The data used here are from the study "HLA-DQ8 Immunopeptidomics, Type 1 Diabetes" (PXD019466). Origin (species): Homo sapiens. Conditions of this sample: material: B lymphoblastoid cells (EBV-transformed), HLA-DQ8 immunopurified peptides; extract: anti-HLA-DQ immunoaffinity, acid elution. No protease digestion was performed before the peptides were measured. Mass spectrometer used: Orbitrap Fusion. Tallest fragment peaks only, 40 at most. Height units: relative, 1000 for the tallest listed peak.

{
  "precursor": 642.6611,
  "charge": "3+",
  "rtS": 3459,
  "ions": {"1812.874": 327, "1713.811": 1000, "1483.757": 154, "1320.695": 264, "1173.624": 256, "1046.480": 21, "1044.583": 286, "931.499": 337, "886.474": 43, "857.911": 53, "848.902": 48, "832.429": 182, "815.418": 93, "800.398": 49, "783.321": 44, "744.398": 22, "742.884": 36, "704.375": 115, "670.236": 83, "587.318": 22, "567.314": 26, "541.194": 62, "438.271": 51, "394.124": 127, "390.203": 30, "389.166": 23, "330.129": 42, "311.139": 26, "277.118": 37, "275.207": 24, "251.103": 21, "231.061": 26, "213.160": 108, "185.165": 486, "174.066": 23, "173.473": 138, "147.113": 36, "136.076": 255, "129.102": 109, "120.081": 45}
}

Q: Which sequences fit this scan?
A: {"LVDDYFELVQHEYKK": "99%"}

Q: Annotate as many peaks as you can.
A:
ion	m/z
y13	1713.811
a2	185.165
y7	931.499
y14	1812.874
y8	1044.583
y10	1320.695
y9	1173.624
Y immonium	136.076
y6	832.429
y11	1483.757
internal-DDY	394.124
y5	704.375
y1-H2O	129.102
b2	213.160
internal-DDYF	541.194
y3	438.271
y13-NH3++	848.902
F immonium	120.081
internal-VDD	330.129
internal-FE	277.118
y1	147.113
internal-FEL	390.203
y4	567.314
internal-DD	231.061
internal-YF	311.139
y2	275.207
y9++	587.318

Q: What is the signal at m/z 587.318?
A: The annotation at m/z 587.318 is y9++, which stands for the last 9 residues (ELVQHEYKK), charge 2+.

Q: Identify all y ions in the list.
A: y1, y2, y3, y4, y5, y6, y7, y8, y9, y10, y11, y13 and y14.

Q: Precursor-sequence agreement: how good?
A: Since the calculated m/z is 642.6596, the error works out to +2.3 ppm.

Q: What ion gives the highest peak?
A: That peak, m/z 1713.811, is y13: the last 13 residues (DDYFELVQHEYKK), charge 1+.